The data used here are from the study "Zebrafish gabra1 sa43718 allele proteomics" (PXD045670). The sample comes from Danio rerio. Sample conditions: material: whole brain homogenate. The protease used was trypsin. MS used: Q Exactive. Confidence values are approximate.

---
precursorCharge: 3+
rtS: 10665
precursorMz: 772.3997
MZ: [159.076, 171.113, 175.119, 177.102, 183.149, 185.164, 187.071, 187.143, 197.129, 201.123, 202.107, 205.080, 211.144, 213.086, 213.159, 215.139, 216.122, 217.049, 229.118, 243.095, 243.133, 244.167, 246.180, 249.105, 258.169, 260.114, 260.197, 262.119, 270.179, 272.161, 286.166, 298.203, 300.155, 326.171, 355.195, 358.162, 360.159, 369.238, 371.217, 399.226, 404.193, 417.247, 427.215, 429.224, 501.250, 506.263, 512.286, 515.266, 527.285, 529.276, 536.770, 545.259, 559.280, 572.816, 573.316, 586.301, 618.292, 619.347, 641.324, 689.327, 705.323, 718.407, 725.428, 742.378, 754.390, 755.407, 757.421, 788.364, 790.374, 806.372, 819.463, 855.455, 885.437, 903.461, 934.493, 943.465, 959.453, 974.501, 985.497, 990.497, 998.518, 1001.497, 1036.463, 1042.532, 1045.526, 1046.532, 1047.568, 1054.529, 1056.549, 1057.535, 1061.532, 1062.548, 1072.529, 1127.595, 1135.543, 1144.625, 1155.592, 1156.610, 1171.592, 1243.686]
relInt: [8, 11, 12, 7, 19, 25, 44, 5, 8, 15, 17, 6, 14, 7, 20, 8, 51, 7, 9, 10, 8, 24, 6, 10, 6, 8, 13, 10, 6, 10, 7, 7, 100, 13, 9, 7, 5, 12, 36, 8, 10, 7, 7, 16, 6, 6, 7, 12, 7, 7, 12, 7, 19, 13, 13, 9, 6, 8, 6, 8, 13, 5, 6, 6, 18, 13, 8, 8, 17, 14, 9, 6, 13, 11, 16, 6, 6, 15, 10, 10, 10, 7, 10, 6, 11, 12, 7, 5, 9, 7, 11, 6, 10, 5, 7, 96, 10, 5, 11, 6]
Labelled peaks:
y2 +PK	244.17
y5 +MNE	618.29
y6 +A	689.33
y7 +T	790.37
y8 +I	903.46
y9 +A	974.50
y10 +A	1045.53
y11 +V	1144.63
y11²⁺	572.82
y12 +V	1243.69
b2 +VL	213.16
b8	757.42
b10 +ED	1001.50
b11 +A	1072.53
b12 +V	1171.59
y3-H2O	355.20
y8-H2O	885.44
y11-NH3	1127.60
b11-H2O	1054.53
a2	185.16
internal AVV	270.18
internal LED	358.16
y11²⁺+i	573.32
y10+i	1046.53
Sequence: VLM[Oxidation]GGGLLEDAVVAAITAMNEPK
Certainty: high
Formula: C100H171N25O33S2; Precursor error: -6.0 ppm; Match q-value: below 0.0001; Organism: Danio rerio; Precursor neutral mass: 2314.177 Da; Order not fixed by the main ion series: V1-L2, M3-L8, E9-D10, M19-E21, P22-K23